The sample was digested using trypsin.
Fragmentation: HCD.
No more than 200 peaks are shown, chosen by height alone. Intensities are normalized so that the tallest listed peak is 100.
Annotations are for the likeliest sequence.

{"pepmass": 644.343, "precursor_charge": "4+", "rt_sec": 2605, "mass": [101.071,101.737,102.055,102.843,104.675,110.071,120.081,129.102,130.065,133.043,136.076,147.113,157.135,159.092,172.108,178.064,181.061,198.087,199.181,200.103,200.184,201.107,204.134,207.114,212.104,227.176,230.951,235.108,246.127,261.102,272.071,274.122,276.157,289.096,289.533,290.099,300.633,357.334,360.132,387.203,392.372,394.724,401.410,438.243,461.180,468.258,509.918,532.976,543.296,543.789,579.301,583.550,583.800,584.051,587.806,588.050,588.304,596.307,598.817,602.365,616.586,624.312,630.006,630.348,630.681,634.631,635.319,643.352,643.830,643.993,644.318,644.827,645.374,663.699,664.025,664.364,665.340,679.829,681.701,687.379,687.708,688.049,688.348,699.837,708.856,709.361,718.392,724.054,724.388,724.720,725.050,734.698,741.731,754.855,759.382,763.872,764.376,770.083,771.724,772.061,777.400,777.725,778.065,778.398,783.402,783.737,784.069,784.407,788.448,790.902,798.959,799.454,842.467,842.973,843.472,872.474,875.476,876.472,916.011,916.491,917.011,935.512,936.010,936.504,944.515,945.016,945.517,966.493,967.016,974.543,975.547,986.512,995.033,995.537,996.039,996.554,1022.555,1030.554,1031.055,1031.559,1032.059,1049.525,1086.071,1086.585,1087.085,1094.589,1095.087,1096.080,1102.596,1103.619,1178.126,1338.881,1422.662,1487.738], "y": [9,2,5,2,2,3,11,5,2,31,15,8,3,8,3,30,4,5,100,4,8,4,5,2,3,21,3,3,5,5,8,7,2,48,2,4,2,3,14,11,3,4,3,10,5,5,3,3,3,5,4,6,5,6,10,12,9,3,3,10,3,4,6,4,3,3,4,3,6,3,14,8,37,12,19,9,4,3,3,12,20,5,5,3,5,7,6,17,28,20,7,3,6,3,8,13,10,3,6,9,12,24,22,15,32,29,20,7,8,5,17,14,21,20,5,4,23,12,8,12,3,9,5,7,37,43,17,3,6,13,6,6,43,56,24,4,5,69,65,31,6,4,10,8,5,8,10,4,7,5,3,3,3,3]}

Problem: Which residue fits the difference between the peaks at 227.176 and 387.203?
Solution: Delta = 160.027; match: cysteine (C) with carbamidomethylation (residue mass 160.031).

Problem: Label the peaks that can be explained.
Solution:
- y1 +K, 147.113
- y2 +G, 204.134
- y5 +LRE, 602.365
- y6 +W, 788.448
- y6^2, 394.724
- y7 +S, 875.476
- y7^2, 438.243
- y8 +V, 974.543
- y9 +Q, 1102.596
- y13^2, 798.959
- y13^3, 532.976
- y14^2 +S, 842.467
- y15^2 +F, 916.011
- y16^2 +G, 944.515
- y16^3, 630.006
- y17^2 +T, 995.033
- y17^3, 663.699
- y18^2 +A, 1030.554
- y18^3, 687.379
- y19^2 +Q, 1094.589
- y20^3 +C[+57.0215], 783.402
- y20^4, 587.806
- b2 +LI, 227.176
- b3 +C[+57.0215], 387.203
- y1-18, 129.102
- y9-17^2, 543.296
- y16-18^2, 935.512
- y17-17^2, 986.512
- y19-17^2, 1086.071
- a2, 199.181
- internal QA-28, 172.108
- internal QA, 200.103
- internal FS-28, 207.114
- internal FS, 235.108
- internal IC[+57.0215]-28, 246.127
- internal C[+57.0215]Q-28, 261.102
- internal IC[+57.0215], 274.122
- internal C[+57.0215]Q, 289.096
- internal C[+57.0215]QA, 360.132
- internal C[+57.0215]QAT, 461.180
- Imm-Q, 101.071
- Imm-E, 102.055
- Imm-F, 120.081
- Imm-C(cam), 133.043
- Imm-W, 159.092
- a2 isotope, 200.184
- internal C[+57.0215]Q isotope, 290.099
- y18^3 isotope, 687.708
- y20^3 isotope, 783.737
- y20^3 2nd isotope, 784.069
- y20^3 3rd isotope, 784.407
- y14^2 isotope, 842.973
- y14^2 2nd isotope, 843.472
- y7 isotope, 876.472
- y16-18^2 isotope, 936.010
- y16-18^2 2nd isotope, 936.504
- y16^2 isotope, 945.016
- y16^2 2nd isotope, 945.517
- y8 isotope, 975.547
- y17^2 isotope, 995.537
- y17^2 2nd isotope, 996.039
- y18^2 isotope, 1031.055
- y18^2 2nd isotope, 1031.559
- y18^2 3rd isotope, 1032.059
- y19^2 isotope, 1095.087

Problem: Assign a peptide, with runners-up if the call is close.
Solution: LIC[+57.0215]QATGFSPRQIQVSWLREGK (prob. 99%)